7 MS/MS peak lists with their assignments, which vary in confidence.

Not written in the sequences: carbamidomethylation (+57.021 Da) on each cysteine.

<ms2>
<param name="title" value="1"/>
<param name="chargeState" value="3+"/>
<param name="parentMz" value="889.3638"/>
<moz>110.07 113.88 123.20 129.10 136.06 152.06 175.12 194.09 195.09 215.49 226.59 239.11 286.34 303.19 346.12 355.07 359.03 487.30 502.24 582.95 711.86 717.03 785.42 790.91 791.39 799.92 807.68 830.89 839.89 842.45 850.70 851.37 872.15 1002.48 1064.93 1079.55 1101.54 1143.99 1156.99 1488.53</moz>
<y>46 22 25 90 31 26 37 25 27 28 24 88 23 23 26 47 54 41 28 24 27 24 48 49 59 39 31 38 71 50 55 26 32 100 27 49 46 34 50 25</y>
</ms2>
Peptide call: no peptide assigned
Observed mass: 2665.070 Da

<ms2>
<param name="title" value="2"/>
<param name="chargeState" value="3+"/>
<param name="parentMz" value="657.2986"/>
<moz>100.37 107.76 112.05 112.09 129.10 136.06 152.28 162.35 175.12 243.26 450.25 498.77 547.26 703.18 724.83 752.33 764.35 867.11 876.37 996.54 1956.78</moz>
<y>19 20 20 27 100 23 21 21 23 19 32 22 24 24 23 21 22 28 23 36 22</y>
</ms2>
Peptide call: no peptide assigned
Observed mass: 1968.874 Da

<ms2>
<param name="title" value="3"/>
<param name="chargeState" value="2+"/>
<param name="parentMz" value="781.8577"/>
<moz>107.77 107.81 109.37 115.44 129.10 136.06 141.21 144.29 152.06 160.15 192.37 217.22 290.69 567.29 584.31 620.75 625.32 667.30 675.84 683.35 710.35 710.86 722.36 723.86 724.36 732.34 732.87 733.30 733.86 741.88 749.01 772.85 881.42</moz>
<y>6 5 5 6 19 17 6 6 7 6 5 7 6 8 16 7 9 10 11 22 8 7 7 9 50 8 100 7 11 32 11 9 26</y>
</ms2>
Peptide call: no confident match
Observed mass: 1561.701 Da

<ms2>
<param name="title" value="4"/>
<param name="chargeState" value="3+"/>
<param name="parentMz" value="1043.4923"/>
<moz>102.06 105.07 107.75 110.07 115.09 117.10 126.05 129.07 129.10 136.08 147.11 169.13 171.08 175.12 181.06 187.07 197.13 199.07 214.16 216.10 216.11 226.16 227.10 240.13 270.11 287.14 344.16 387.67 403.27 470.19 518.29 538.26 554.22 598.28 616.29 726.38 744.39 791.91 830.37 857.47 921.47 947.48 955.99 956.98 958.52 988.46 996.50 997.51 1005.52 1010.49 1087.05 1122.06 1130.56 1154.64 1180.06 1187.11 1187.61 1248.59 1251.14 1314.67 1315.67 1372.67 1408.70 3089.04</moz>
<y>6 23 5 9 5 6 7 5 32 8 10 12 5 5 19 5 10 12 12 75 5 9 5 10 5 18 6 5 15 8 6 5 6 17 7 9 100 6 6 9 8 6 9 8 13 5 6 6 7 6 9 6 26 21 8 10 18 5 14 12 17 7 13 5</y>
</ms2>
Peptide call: none found
Observed mass: 3127.455 Da

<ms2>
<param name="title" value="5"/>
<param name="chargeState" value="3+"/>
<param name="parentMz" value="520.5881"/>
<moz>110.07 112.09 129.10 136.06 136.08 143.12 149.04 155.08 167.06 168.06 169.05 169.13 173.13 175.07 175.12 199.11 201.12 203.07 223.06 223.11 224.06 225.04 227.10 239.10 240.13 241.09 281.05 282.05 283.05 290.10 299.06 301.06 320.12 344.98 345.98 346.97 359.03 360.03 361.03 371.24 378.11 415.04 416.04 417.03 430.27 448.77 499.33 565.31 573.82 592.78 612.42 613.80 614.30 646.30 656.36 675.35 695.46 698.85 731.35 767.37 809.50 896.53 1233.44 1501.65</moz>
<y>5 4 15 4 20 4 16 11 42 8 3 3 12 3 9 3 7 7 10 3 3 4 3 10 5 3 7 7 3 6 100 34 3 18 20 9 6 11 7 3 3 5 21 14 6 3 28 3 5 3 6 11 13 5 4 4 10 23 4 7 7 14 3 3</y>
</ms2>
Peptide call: LSDSYSNT(ph)LPVRK (prob. 95%)
Modifications: phosphorylation on T8; Precursor error: +2.1 ppm; From protein: BAR/IMD domain-containing adapter protein 2 (BAIAP2, Q9UQB8); Observed mass: 1558.742 Da
Explained peaks:
y4	499.33
immonium Y	136.08
y1-H2O	129.10
y8-H3PO4	896.53
y10-NH3++	614.30
a2	173.13
y10-H2O++	613.80
y6-H3PO4	695.46
b2	201.12
y7-H3PO4	809.50
y5	612.42
int SDS	290.10
y10-H3PO4++	573.82
immonium R-NH3	112.09
y8-H3PO4++	448.77

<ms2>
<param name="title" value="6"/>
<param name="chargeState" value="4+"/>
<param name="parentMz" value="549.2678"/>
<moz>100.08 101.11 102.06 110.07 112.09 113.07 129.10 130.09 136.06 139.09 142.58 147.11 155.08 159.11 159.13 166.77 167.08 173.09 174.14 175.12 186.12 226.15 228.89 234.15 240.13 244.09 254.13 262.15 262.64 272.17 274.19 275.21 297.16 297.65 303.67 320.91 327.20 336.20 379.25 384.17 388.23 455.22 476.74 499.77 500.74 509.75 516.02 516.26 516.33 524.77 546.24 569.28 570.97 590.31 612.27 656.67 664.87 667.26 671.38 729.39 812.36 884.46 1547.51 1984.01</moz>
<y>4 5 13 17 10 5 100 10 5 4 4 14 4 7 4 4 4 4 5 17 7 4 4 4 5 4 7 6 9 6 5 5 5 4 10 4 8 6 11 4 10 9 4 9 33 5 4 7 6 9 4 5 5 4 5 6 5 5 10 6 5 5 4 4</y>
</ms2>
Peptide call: not identified
Observed mass: 2193.042 Da

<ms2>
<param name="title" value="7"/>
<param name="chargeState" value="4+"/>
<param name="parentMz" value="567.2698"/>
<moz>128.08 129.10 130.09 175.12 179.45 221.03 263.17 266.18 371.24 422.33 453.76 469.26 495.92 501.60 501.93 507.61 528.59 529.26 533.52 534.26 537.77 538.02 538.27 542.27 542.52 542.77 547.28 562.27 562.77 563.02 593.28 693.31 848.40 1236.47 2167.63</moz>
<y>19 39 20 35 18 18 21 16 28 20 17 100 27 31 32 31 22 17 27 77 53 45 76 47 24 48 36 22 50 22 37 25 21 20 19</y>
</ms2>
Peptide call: no peptide assigned
Observed mass: 2265.050 Da

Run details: The sample under study is from Homo sapiens. The study examines the signalling pathways downstream of the mammalian 3' end processing factor CFIm. Human cell lines with siRNA knockdown or stable overexpression of CFIm25 (NUDT21) or CFIm68 (CPSF6) were profiled by multi-omics, including TMT-labelled proteome and phosphoproteome analysis. These runs are phosphopeptide-enriched TMT pools that each combine several conditions. Urea lysis, reduction and alkylation, Lys-C/trypsin digestion, C18 desalting, TMT 6-plex labelling, IMAC phosphopeptide enrichment; nano-LC C18 90 min gradient, Q Exactive HF, top-10 data-dependent acquisition. Analysis was carried out on Q Exactive HF.